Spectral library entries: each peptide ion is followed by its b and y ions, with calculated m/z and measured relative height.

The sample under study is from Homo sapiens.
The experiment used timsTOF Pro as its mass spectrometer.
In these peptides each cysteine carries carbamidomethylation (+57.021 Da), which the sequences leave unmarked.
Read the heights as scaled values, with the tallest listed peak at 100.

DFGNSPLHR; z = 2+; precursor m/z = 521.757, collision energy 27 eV
263.103 23 b2
312.178 70 y2
320.124 15 b3
425.262 29 y3
434.167 30 b4
521.199 33 b5
522.315 33 y4
609.347 100 y5
723.390 41 y6
731.336 18 b7
780.411 30 y7
927.480 34 y8

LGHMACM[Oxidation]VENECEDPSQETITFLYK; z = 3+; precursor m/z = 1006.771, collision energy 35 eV
570.329 29 y4
571.808 70 y9^2+
644.760 80 b11^2+
663.851 22 y11^2+
671.376 37 y5
721.364 62 y12^2+
784.460 25 y6
789.296 43 b13^2+
817.315 50 b7
846.810 100 b14^2+
865.901 51 y14^2+
885.508 25 y7
916.384 33 b8
938.852 49 b16^2+
1051.965 40 y17^2+
1117.927 67 b19^2+
1229.641 58 y10
1290.551 17 y21^2+
1326.694 17 y11
1355.069 16 b23^2+
1441.721 17 y12

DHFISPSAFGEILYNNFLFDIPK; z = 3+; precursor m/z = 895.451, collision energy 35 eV
244.166 44 y2
253.093 47 b2
400.162 53 b3
472.277 99 y4
501.738 60 b9^2+
513.246 48 b4
594.770 100 b11^2+
600.278 94 b5
619.345 42 y5
635.827 85 y10^2+
651.312 35 b12^2+
692.369 58 y11^2+
707.854 88 b13^2+
732.429 49 y6
748.911 74 y12^2+
784.362 34 b7
789.385 54 b14^2+
855.400 29 b8
879.497 55 y7
903.428 76 b16^2+
976.963 65 b17^2+
993.540 47 y8
994.512 17 y17^2+
1059.489 50 b10
1107.583 6 y9
1188.532 35 b11
1270.647 12 y10
1414.700 56 b13

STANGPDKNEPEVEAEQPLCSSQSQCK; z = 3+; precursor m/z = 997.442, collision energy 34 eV
650.293 38 y5
824.357 93 y7
898.900 77 b17^2+
984.387 50 y8
1003.969 100 b19^2+
1194.524 27 y10

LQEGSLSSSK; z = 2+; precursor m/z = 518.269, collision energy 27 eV
242.150 100 b2
321.177 31 y3
408.209 93 y4
521.293 54 y5
608.325 63 y6
628.330 43 b6
665.346 83 y7
794.389 99 y8
889.426 86 b9
922.448 43 y9

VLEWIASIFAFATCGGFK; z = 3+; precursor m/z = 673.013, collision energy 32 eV
342.202 85 b3
408.224 48 y4
528.282 54 b4
568.255 61 y5
641.366 64 b5
669.302 100 y6
712.403 46 b6
740.340 60 y7
799.435 41 b7
887.408 37 y8
958.445 19 y9
959.482 16 y17^2+
1105.514 18 y10

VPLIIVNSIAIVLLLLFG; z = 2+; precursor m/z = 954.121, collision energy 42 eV
449.276 100 y4
949.608 25 b9
1020.645 84 b10
1133.729 85 b11
1232.798 80 b12
1345.882 83 b13

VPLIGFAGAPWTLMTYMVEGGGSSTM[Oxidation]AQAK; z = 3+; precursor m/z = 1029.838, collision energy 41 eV
417.246 100 y4
564.281 68 y5
627.386 61 b6
698.424 56 b7
826.482 90 b9
896.414 41 y9
953.436 86 y10
1010.457 81 y11
1109.614 27 b11

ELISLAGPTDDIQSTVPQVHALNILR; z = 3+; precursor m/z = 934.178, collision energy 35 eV
243.134 59 b2
443.250 41 b4
556.334 100 b5
580.849 75 y10^2+
627.371 87 b6
684.393 53 b7
997.520 57 b10
1059.071 41 y19^2+
1087.582 77 y20^2+
1123.100 44 y21^2+
1160.690 21 y10
1179.642 66 y22^2+
1223.158 30 y23^2+
1225.631 26 b12

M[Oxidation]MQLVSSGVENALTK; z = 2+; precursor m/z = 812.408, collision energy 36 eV
407.142 40 b3
520.226 100 b4
546.325 37 y5
619.294 23 b5
675.367 51 y6
706.326 54 b6
793.358 10 b7
831.457 30 y8
918.489 25 y9
1005.521 14 y10
1078.491 43 b10
1104.589 5 y11
1217.674 39 y12

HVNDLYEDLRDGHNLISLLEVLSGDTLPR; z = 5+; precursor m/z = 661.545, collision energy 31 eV
486.303 100 y4
579.289 53 b5
658.352 34 y6
745.384 68 y7
986.421 52 b8